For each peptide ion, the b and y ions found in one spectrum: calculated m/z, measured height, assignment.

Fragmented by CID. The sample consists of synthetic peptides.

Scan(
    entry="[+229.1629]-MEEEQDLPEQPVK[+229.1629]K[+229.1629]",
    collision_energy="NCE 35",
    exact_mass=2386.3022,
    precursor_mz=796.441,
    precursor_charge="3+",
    msms=[
    (361.211, 6, "b1"),
    (367.270, 3, "y2^2"),
    (376.276, 11, "y1"),
    (416.805, 4, "y3^2"),
    (465.331, 25, "y4^2"),
    (490.253, 9, "b2"),
    (529.360, 28, "y5^2"),
    (593.882, 6, "y6^2"),
    (619.296, 13, "b3"),
    (642.408, 71, "y7^2"),
    (698.950, 91, "y8^2"),
    (733.534, 12, "y2"),
    (748.339, 18, "b4"),
    (756.464, 7, "y9^2"),
    (820.493, 6, "y10^2"),
    (832.602, 5, "y3"),
    (876.397, 12, "b5"),
    (885.014, 7, "y11^2"),
    (929.655, 56, "y4"),
    (949.535, 9, "y12^2"),
    (991.424, 100, "b6"),
    (1006.524, 9, "b13^2"),
    (1014.057, 5, "y13^2"),
    (1057.713, 5, "y5"),
    (1104.508, 59, "b7"),
    (1186.756, 3, "y6"),
    (1283.809, 17, "y7"),
    (1330.603, 13, "b9"),
    (1396.893, 2, "y8"),
    (1458.662, 8, "b10")
]
)

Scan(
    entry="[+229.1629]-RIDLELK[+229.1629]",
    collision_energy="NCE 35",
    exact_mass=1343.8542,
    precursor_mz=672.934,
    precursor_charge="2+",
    msms=[
    (376.276, 31, "y1"),
    (386.271, 18, "b1"),
    (423.760, 1, "y5^2"),
    (428.758, 1, "b5^2"),
    (489.360, 48, "y2"),
    (499.355, 4, "b2"),
    (614.382, 100, "b3"),
    (618.402, 9, "y3"),
    (727.466, 7, "b4"),
    (731.486, 93, "y4"),
    (846.513, 14, "y5"),
    (856.509, 33, "b5"),
    (959.597, 22, "y6"),
    (969.593, 14, "b6")
]
)

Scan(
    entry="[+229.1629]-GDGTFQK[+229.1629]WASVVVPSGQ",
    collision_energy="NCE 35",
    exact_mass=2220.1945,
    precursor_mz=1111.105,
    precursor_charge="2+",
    msms=[
    (388.183, 6, "y4"),
    (402.219, 3, "b2"),
    (487.251, 2, "y5"),
    (689.880, 2, "b8^2"),
    (725.398, 8, "b9^2"),
    (768.914, 12, "b10^2"),
    (818.448, 23, "b11^2"),
    (835.415, 1, "b6"),
    (867.983, 84, "b12^2"),
    (917.517, 100, "b13^2"),
    (966.043, 1, "b14^2"),
    (1009.559, 3, "b15^2"),
    (1029.536, 2, "y10"),
    (1038.070, 5, "b16^2"),
    (1192.673, 2, "b7"),
    (1378.752, 2, "b8"),
    (1449.789, 3, "b9"),
    (1536.821, 1, "b10"),
    (1635.890, 3, "b11"),
    (1734.958, 5, "b12"),
    (1819.990, 2, "y15"),
    (1834.026, 12, "b13")
]
)